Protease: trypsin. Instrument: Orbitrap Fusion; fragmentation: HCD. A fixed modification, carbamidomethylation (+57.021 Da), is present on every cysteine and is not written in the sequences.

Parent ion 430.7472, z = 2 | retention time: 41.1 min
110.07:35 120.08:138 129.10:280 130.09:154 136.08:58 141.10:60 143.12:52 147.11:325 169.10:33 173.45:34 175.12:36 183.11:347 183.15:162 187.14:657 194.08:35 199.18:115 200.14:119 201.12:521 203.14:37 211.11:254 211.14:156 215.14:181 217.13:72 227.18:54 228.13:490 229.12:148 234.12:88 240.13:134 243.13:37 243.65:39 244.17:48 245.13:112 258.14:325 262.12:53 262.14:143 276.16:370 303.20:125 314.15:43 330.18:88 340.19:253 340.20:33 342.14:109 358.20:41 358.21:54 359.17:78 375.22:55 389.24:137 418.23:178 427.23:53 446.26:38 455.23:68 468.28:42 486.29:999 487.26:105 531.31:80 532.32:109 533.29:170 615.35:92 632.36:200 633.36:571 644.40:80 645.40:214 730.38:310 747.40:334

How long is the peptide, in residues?
7 residues long.

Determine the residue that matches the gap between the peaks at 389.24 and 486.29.
The two peaks differ by 97.05; this matches proline (P), residue mass 97.05.

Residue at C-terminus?
Residue: lysine (K).

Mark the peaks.
147.11 (y1) | 276.16 (y2) | 389.24 (y3) | 486.29 (y4) | 243.65 (y4(2+)) | 633.36 (y5) | 747.40 (y6) | 228.13 (b2) | 129.10 (y1-H2O) | 130.09 (y1-NH3) | 258.14 (y2-H2O) | 468.28 (y4-H2O) | 615.35 (y5-H2O) | 730.38 (y6-NH3) | 211.11 (b2-NH3) | 455.23 (b4-NH3) | 200.14 (a2) | 183.15 (PI-CO internal) | 211.14 (PI internal) | 215.14 (IE-CO internal) | 217.13 (FP-CO internal) | 234.12 (NF-CO internal) | 243.13 (IE internal) | 245.13 (FP internal) | 262.12 (NF internal) | 340.19 (PIE internal) | 358.21 (FPI internal) | 359.17 (NFP internal) | 487.26 (FPIE internal) | 120.08 (immonium F)

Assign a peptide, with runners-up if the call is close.
LNFPIEK (99%)

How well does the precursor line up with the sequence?
Theoretical m/z 430.7475; mass error -0.6 ppm.

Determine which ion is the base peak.
Identity of m/z 486.29: y4 - the last 4 residues (PIEK), charge 1+.

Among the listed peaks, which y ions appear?
y1, y2, y3, y4, y5 and y6.